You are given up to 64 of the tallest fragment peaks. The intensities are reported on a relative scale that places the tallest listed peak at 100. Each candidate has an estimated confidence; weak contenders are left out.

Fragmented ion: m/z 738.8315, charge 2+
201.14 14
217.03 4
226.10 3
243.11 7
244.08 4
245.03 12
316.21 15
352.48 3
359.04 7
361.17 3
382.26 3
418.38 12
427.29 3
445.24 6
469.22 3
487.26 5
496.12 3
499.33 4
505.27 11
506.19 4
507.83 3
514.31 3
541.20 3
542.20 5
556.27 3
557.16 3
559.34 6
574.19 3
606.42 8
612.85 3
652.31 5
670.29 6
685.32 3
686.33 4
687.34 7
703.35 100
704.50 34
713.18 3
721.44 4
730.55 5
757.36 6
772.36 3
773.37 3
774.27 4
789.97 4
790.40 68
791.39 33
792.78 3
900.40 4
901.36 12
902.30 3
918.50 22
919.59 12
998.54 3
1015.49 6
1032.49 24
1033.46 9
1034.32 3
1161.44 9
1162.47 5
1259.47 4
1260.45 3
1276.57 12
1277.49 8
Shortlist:
* SLDENQSPTSGGER (confident, 99%)
Modified residues: none
Chemical formula: C57H93N19O27
Calculated monoisotopic mass: 1475.6488 Da
Error: -0.3 ppm
Matched intensity: 82%
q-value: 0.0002
What each peak is:
703.35  y7
790.40  y8
704.50  y7 isotope
791.39  y8 isotope
1032.49  y10
918.50  y9
316.21  b3
201.14  b2
418.38  y4
1276.57  y12
919.59  y9 isotope
901.36  y9-NH3
505.27  y5
1033.46  y10 isotope
1161.44  y11
1277.49  y12 isotope
606.42  y6
687.34  b6
445.24  b4
559.34  b5
670.29  b6-NH3
757.36  b7-NH3
1015.49  y10-NH3
487.26  y5-H2O
1162.47  y11 isotope
542.20  b5-NH3
900.40  y9-H2O
774.27  b7
1259.47  y12-NH3
506.19  y5 isotope
361.17  y3
427.29  b4-H2O
541.20  b5-H2O
772.36  y8-H2O
1260.45  y12-NH3 isotope
685.32  y7-H2O
902.30  y9-NH3 isotope

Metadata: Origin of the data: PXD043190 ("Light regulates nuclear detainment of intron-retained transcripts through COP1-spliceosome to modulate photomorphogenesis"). Sample from Arabidopsis thaliana. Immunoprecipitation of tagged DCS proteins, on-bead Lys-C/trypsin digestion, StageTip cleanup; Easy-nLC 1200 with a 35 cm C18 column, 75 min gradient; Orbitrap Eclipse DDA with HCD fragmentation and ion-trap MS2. Experimental condition: genotype: DCS6 overexpression (YFP tag); treatment: immunoprecipitation bait DCS6 (YFP tag). Protein cleavage by trypsin. Fragmentation technique: HCD. Fragment m/z values are accurate only to about 0.5.